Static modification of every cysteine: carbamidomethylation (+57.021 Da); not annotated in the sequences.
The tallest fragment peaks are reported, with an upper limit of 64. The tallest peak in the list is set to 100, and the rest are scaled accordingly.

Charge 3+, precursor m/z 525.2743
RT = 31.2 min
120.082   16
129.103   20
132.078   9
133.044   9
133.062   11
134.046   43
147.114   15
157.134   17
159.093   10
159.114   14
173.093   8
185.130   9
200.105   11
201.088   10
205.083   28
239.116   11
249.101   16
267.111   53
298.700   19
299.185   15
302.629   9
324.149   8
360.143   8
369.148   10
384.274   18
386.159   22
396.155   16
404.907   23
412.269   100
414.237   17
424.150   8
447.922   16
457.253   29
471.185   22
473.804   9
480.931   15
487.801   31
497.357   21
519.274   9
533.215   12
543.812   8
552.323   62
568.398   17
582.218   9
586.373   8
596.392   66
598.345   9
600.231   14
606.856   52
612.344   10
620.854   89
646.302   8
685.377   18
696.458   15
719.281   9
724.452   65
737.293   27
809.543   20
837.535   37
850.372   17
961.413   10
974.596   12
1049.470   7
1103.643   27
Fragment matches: {"y1 +D": 134.05, "y2 +A": 205.08, "y4 +HE": 471.19, "y5 +E": 600.23, "y6 +H": 737.29, "y6^2+": 369.15, "y7 +L": 850.37, "y9 +AQ": 1049.47, "b3 +RAA": 299.19, "b4 +L": 412.27, "b6 +LA": 596.39, "b6^2+": 298.70, "b7 +Q": 724.45, "b8 +L": 837.54, "b9 +H": 974.60, "b9^2+": 487.80, "b10 +E": 1103.64, "b10^2+": 552.32, "b11^2+ +H": 620.85, "b12^2+ +E": 685.38, "y5-18": 582.22, "y6-18": 719.28, "y6-18^2+": 360.14, "y8-17": 961.41, "b10-17^2+": 543.81, "b11-17^2+": 612.34, "a4": 384.27, "a6": 568.40, "a7": 696.46, "a8": 809.54, "prec-18^3+": 519.27, "int. AL-28": 157.13, "int. EA-28": 173.09, "int. AL": 185.13, "int. AQ": 200.11, "int. EA": 201.09, "int. HE-28": 239.12, "int. HE-18": 249.10, "int. HE": 267.11, "int. EHE": 396.16, "int. HEHE": 533.22}
Candidates:
* RAALLAQLHEHEAD [99%]
Mods: none; Elemental formula: C67H108N22O22; Calculated monoisotopic mass: 1572.8009 Da; Share of listed intensity explained: 74%; Backbone bonds with an ion: 11 of 13; Source protein: Pre-mRNA-processing factor 40 homolog A isoform X1 (LOC113497376, A0A7E5VX70); Stretches of unproven order: R1-A3

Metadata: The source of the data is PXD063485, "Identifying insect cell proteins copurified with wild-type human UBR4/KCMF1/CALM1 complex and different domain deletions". Sample source (organism): Trichoplusia ni. Sample details: strain: High Five cells; material: purified recombinant human UBR4/KCMF1/CALM1 complex with copurified insect proteins; extract: HisTrap affinity and size-exclusion purification. The enzyme used for digestion was trypsin. The spectra come from Orbitrap Exploris 480, and fragmentation was by HCD.